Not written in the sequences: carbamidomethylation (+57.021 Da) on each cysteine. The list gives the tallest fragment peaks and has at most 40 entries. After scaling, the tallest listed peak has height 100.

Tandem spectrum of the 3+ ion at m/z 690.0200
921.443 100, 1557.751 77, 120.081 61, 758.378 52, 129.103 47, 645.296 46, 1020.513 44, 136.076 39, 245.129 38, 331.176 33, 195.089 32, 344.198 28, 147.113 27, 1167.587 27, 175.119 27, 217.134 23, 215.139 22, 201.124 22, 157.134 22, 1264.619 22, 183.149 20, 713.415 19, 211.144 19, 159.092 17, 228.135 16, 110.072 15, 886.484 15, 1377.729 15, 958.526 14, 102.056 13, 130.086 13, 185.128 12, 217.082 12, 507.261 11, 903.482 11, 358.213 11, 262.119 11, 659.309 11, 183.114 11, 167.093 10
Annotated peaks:
m/z 110.072: imm H
m/z 167.093: a2
m/z 175.119: y1
m/z 195.089: b2
m/z 358.213: y3-NH3
m/z 758.378: y7-NH3
m/z 903.482: y8
Sequences that fit:
#1 GHQDIILDCLKDADVSIR [60%]
Observed mass: 2067.038 Da

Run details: Organism: Trypanosoma brucei. Sample details: material: cells; time: bloodstream form. The protease used was trypsin. Spectra were acquired on Q Exactive. The peak lists were processed by MaxQuant, which moves fragments of known charge to their 1+ m/z.